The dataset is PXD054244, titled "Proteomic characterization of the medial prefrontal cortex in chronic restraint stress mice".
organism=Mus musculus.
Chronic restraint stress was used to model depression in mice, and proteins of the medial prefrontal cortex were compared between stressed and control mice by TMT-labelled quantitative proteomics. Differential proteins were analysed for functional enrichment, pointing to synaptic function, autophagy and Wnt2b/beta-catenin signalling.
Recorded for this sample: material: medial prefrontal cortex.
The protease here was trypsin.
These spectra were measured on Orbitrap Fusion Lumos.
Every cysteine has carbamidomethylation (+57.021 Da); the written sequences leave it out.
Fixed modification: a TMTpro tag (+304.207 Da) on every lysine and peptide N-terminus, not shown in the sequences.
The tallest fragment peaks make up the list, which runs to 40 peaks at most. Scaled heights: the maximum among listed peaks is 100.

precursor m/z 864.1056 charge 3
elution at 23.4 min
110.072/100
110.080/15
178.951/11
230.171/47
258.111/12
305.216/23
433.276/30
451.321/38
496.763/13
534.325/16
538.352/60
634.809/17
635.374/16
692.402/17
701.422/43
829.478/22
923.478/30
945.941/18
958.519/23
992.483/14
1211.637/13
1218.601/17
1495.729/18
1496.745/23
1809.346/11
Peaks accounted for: 110.072 -> imm(H), 258.111 -> int. QE, 305.216 -> whole tag, 433.276 -> b1, 451.321 -> y1, 534.325 -> b2, 538.352 -> y2, 635.374 -> b3, 692.402 -> b4, 701.422 -> y3, 829.478 -> y4, 923.478 -> b7, 958.519 -> y5, 1495.729 -> b12, 1496.745 -> b12 iso1
Peptide: QTTGSGSSQELDHEQYSK (firm)
Modifications: only the fixed ones
Error: +5.6 ppm
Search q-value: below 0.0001
From protein: Regulating synaptic membrane exocytosis protein 1 (Rims1, Q99NE5)
Organism: Mus musculus
Observed mass: 2589.295 Da